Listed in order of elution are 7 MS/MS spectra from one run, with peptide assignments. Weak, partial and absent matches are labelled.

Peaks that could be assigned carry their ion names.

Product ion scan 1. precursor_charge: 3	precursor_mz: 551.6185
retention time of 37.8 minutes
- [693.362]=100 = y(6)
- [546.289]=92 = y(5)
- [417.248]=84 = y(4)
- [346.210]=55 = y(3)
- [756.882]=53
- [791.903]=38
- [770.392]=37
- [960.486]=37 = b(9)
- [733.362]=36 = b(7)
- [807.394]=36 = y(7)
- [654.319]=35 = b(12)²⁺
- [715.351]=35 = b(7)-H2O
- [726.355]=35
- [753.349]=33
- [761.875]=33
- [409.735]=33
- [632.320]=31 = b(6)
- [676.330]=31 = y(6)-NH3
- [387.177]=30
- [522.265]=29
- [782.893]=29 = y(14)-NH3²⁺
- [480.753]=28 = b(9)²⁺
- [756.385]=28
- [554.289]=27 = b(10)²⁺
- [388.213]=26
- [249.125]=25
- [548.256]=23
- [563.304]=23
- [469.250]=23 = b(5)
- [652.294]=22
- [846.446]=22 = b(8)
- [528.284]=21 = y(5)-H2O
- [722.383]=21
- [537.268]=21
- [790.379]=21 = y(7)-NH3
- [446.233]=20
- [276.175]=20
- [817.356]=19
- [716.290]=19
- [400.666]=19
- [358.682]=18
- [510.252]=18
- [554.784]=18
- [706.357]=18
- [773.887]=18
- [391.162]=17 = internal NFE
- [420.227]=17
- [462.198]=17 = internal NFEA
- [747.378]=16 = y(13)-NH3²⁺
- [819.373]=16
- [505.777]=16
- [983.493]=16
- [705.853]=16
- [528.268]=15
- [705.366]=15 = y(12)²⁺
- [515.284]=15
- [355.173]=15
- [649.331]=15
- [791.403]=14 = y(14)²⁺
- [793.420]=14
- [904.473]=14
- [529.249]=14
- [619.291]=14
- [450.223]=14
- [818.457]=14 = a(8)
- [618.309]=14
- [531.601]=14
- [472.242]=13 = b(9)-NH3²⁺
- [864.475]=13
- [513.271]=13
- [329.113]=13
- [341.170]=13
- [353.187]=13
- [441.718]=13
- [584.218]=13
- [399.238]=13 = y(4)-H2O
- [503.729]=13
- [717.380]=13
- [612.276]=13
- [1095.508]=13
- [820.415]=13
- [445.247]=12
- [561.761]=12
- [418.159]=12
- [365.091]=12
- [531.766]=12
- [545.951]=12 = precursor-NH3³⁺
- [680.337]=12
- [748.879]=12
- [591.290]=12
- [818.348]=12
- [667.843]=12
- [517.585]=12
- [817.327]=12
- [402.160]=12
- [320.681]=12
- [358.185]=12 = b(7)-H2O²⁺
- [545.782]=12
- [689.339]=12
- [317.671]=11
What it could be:
* AATS(-h2o)RYTLNFEAAQK (65%)
* AAT(-h2o)SRYTLNFEAAQK (15%)
* AATSRYT(-h2o)LNFEAAQK (5%)
* none of these (15%)

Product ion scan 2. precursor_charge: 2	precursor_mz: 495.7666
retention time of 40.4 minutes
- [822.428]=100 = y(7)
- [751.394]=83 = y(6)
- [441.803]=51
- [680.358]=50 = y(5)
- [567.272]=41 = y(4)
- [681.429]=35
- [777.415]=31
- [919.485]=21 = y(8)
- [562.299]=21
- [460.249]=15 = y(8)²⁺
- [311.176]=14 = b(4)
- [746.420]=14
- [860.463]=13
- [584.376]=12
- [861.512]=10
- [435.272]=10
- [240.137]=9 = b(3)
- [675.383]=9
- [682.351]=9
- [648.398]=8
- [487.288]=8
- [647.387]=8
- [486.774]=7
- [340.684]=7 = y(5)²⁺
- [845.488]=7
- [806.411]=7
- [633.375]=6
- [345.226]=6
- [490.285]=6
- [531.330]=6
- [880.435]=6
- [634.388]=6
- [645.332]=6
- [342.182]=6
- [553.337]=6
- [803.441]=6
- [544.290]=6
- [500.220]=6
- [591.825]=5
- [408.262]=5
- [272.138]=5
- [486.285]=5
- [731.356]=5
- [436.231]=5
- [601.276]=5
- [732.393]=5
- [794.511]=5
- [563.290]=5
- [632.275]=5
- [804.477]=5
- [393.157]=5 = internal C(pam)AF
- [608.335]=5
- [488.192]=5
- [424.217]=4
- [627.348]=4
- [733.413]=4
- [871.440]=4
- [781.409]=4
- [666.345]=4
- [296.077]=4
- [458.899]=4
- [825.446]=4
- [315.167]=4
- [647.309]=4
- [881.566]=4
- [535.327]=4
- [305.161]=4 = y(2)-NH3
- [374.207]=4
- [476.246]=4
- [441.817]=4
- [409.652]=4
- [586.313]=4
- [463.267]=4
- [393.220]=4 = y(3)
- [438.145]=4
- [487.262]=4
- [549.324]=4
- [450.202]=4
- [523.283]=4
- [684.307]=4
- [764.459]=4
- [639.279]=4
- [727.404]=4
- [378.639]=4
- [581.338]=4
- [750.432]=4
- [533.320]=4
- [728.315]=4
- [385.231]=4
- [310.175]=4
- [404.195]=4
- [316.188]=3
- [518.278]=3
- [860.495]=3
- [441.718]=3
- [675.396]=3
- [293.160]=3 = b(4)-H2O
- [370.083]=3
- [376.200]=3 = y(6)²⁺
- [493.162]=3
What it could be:
* APAALC(pam)AFR (99%)

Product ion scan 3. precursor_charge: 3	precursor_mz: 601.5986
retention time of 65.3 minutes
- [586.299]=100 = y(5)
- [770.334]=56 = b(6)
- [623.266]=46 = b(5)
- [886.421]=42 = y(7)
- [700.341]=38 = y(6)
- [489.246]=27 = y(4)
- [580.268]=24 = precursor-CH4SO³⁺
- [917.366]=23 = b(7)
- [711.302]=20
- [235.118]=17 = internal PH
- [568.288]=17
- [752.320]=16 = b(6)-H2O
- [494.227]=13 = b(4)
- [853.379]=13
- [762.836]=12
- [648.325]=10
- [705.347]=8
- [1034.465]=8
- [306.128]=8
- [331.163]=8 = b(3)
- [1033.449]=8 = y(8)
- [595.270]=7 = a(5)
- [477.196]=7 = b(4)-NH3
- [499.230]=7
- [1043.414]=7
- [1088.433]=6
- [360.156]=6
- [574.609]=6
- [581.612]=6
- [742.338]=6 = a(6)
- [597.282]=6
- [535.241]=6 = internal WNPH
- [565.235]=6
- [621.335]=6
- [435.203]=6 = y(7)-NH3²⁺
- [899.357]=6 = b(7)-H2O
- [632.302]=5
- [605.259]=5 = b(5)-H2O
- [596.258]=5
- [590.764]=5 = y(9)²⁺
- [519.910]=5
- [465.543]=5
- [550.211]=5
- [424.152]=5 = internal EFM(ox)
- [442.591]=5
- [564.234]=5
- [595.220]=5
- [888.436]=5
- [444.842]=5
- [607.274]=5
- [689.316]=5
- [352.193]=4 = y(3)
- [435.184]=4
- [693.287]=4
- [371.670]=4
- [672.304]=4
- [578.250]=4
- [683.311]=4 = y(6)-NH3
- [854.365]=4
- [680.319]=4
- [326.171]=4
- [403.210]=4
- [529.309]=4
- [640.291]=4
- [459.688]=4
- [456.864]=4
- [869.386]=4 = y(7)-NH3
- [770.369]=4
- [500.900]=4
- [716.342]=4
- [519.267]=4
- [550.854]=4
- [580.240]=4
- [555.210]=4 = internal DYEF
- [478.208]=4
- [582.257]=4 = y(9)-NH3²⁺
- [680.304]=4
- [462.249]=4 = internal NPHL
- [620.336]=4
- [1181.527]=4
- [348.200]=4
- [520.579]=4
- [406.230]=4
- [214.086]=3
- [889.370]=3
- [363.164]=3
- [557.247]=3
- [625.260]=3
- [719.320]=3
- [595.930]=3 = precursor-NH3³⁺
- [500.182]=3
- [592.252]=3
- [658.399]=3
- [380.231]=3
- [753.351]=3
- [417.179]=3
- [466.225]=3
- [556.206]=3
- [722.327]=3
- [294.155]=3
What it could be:
* SKDYEFM(ox)WNPHLGY (99%)

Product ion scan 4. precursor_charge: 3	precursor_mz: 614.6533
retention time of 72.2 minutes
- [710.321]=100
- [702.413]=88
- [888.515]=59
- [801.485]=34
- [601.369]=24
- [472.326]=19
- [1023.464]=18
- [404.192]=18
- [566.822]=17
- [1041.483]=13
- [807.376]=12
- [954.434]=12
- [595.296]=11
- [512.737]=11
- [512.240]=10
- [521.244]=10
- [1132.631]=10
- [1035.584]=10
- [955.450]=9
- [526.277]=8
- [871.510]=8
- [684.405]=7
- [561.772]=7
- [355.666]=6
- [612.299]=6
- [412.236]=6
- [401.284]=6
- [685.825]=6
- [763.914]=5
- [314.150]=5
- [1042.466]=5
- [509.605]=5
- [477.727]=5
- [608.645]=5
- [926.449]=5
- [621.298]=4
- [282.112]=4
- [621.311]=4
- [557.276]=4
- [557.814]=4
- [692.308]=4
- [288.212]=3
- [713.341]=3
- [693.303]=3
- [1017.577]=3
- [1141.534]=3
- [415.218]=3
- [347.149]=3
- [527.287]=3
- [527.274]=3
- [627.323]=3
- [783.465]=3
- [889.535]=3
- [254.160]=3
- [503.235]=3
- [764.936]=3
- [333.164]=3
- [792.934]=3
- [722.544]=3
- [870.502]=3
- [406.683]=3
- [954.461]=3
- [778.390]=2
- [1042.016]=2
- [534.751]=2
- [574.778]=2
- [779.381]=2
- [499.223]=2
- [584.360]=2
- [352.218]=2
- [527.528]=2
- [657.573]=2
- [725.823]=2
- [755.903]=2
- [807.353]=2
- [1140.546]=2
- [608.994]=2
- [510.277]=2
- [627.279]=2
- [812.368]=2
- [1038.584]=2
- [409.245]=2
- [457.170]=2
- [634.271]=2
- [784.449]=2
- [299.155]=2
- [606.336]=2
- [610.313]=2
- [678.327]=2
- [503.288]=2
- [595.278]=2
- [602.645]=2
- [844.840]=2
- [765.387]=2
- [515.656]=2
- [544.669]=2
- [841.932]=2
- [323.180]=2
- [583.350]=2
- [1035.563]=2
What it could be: no reliable match

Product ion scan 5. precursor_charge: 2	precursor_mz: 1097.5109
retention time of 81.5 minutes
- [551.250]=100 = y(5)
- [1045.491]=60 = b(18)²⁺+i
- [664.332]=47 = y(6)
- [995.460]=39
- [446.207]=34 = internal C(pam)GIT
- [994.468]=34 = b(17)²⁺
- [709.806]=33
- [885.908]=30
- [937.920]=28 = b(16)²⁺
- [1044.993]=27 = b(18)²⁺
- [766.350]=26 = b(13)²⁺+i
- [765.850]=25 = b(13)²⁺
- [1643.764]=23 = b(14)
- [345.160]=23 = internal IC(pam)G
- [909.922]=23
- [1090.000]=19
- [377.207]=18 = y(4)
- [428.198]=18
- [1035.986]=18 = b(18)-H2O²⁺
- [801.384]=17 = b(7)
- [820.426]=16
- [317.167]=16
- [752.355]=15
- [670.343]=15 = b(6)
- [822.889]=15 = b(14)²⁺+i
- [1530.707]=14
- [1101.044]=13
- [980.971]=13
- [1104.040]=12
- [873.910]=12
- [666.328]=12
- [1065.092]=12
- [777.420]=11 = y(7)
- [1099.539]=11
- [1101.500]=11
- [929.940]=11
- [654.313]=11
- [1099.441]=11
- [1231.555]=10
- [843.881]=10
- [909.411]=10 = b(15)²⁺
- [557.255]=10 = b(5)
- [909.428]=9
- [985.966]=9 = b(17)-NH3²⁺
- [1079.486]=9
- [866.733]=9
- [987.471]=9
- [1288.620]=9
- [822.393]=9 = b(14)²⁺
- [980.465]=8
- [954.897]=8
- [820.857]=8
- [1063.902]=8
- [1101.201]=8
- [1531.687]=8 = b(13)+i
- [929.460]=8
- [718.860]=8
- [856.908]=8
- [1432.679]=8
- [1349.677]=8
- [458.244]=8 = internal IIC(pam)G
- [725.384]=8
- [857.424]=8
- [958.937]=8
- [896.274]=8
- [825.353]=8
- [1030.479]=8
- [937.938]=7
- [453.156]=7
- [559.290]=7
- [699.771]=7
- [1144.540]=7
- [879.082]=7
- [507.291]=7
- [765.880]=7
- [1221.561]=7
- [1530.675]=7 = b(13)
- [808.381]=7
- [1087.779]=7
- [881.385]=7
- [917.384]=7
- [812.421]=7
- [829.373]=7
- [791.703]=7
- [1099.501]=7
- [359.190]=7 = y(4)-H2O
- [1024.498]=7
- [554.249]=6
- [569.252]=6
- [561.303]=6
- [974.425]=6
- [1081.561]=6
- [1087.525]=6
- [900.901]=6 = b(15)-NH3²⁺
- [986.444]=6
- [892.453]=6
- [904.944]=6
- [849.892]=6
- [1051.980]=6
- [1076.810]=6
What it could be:
* ADQELLMYSHDNIIC(pam)GITS (99%)

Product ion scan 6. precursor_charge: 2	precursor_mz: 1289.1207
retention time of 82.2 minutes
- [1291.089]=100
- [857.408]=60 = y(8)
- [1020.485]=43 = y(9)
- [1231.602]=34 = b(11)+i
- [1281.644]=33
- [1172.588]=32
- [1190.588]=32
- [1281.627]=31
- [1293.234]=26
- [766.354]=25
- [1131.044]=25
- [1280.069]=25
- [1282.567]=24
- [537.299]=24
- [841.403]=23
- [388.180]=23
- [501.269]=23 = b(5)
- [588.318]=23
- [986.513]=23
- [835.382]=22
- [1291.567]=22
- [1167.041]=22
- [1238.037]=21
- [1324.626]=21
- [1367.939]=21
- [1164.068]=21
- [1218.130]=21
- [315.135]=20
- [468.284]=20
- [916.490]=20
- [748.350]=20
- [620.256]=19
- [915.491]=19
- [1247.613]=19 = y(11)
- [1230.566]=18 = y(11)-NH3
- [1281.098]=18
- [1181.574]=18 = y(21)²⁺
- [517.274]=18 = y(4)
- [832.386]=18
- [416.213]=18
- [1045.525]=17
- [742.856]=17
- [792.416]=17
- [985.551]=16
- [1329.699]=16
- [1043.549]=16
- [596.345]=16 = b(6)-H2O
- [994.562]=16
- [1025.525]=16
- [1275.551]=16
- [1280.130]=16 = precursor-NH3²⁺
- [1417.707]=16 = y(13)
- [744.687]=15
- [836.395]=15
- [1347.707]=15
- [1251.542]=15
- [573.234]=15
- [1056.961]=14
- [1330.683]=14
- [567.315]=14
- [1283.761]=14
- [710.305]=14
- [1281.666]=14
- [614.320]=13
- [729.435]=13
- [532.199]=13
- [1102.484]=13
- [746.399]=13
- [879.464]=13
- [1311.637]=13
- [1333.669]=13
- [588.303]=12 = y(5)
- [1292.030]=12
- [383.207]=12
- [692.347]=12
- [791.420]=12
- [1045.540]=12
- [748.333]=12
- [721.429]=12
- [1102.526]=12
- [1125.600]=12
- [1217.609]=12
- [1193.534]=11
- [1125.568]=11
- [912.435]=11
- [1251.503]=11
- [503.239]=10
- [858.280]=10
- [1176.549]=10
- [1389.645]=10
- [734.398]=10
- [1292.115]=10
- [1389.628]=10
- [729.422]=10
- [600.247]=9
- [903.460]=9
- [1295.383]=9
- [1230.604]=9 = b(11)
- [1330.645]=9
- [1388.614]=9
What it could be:
* ITAQSIEELC(pam)AVNLYGPDAQVDR isolated at M+1 (55%)
* none of these (45%)

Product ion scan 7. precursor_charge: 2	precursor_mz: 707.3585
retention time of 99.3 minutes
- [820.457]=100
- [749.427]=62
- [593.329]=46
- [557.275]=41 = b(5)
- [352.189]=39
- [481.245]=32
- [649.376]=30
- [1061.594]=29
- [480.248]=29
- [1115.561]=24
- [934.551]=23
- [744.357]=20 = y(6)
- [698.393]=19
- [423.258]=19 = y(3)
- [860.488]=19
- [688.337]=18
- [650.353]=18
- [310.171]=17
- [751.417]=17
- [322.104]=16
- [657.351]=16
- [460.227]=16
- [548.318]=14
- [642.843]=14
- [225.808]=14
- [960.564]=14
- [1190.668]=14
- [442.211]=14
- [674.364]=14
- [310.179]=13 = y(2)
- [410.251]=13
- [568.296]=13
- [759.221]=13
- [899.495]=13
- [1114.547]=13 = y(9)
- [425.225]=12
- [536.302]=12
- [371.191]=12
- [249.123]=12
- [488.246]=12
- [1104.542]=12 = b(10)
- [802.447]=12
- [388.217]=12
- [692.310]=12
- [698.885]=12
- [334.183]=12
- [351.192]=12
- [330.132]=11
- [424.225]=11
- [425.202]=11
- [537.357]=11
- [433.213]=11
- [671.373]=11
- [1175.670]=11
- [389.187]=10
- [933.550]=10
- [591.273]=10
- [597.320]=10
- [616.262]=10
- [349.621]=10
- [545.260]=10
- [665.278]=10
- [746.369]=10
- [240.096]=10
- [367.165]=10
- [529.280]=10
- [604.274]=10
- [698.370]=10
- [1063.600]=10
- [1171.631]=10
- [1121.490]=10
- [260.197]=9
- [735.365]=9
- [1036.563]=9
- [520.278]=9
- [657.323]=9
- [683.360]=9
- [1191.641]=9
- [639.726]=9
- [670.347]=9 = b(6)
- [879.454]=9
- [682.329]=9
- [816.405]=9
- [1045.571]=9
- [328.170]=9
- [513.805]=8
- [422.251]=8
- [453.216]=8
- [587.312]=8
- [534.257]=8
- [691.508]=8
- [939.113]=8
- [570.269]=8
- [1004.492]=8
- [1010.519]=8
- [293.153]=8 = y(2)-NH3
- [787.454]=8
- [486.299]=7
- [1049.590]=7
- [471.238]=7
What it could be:
* ADIWALGC(triox)LLYK (35%)
* none of these (65%)

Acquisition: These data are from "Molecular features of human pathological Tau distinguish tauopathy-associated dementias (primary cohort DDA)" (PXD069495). Material from Homo sapiens was analysed. Conditions of this sample: material: cerebral cortex; clinical group: chronic traumatic encephalopathy; extract: sarkosyl-insoluble fraction. Proteins were subjected to digestion with trypsin. Recorded on timsTOF Pro.